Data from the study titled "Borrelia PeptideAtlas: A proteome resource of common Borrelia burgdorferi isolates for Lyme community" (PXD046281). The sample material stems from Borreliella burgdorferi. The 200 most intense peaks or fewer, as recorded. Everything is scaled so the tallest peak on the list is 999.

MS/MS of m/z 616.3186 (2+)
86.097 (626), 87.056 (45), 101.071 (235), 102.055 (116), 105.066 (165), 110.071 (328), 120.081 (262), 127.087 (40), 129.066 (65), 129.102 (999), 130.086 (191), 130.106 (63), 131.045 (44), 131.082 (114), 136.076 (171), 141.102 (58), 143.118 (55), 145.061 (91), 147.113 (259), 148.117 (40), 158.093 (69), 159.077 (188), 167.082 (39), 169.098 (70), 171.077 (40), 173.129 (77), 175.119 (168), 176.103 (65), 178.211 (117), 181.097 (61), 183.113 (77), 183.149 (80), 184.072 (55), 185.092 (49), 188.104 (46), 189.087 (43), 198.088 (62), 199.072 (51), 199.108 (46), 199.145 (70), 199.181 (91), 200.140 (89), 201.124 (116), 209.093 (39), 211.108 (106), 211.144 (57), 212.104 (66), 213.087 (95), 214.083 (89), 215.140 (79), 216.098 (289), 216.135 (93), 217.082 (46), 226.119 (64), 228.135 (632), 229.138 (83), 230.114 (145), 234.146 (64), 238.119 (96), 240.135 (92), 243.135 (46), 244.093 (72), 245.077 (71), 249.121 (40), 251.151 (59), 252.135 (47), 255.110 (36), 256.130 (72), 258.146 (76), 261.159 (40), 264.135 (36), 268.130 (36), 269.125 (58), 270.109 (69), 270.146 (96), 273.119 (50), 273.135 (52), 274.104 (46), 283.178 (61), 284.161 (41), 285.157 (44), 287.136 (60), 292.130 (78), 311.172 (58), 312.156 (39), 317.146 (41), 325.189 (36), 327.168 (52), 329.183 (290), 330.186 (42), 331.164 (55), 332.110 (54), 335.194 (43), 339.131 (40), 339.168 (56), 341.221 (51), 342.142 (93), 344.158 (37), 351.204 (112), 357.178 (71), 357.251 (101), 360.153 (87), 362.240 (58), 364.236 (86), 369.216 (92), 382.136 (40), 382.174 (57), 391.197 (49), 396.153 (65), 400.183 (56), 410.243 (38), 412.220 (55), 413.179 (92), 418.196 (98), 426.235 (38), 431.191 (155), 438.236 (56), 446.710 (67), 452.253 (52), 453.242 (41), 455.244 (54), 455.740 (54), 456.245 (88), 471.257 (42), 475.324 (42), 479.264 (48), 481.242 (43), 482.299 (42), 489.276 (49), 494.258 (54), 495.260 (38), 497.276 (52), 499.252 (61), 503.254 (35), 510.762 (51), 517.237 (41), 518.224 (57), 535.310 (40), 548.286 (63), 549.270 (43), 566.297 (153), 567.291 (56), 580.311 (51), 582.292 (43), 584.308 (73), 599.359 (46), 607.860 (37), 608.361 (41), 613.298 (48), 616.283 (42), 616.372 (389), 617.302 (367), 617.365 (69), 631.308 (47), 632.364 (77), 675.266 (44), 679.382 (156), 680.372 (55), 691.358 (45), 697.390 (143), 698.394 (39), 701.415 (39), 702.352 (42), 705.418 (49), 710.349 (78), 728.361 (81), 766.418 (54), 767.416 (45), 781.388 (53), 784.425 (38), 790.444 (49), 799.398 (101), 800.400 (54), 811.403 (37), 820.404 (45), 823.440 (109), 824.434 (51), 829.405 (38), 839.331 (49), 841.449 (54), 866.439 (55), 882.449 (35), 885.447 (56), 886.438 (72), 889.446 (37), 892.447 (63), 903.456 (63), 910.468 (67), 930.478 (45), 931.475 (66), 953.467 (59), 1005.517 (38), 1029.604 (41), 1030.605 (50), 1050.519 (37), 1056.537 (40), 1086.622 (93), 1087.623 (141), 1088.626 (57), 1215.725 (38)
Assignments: nothing assigned
Leading candidate: no confident match